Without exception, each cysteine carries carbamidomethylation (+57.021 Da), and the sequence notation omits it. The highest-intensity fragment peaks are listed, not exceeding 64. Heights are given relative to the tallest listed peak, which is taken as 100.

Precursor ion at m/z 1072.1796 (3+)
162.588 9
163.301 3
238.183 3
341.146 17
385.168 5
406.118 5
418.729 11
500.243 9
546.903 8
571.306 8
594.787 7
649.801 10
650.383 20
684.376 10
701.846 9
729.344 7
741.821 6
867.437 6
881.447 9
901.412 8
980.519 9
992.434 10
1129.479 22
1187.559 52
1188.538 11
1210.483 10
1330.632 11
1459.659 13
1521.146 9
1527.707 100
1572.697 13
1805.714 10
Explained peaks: internal PDQ 341.146 | y4 500.243 | y12-NH3²⁺ 649.801 | b12²⁺ 701.846 | b7 881.447 | b8 980.519 | y11 1187.559 | y14 1527.707
ID: IPHLQYEVGSYDVSVPDQPGSFDAIHGMR
Reliability: 60%
Measured neutral mass: 3213.517 Da

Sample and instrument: Sample from Carassius carassius. Sample conditions: material: brain; extract: phosphopeptides (TiO2 enrichment). Digestion: trypsin. The instrument was Q Exactive.